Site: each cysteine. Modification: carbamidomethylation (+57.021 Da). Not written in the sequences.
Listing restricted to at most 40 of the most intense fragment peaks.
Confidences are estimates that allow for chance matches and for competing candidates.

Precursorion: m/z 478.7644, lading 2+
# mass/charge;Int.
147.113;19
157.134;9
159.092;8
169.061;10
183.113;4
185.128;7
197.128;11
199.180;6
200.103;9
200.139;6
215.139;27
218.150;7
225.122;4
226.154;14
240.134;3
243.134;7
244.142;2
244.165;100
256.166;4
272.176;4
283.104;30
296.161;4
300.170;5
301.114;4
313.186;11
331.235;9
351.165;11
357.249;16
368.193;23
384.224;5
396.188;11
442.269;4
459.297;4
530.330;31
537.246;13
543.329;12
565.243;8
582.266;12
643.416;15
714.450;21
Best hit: EGNIWIPK (almost certain)
Formula: C45H69N11O12
Calculated mass: 955.5127 Da
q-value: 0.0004
Precursor neutral mass: 955.514 Da
Order taken from the database: E1-N3
Assigned peaks: 147.113 [y1] | 159.092 [W immonium] | 169.061 [b2-H2O] | 226.154 [y2-H2O] | 244.165 [y2] | 272.176 [internal-IW-CO] | 283.104 [b3-H2O] | 300.170 [internal-IW] | 301.114 [b3] | 357.249 [y3] | 396.188 [b4-H2O] | 543.329 [y4] | 582.266 [b5-H2O]
Probably mixed in: ELALAQIAK [z=2] - 218.150 [y2] | 243.134 [b2] | 331.235 [y3] | 530.330 [y5] | 643.416 [y6] | 714.450 [y7]

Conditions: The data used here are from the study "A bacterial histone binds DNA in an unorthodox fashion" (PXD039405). Peptides were produced with trypsin as the protease. The fragments were produced by HCD.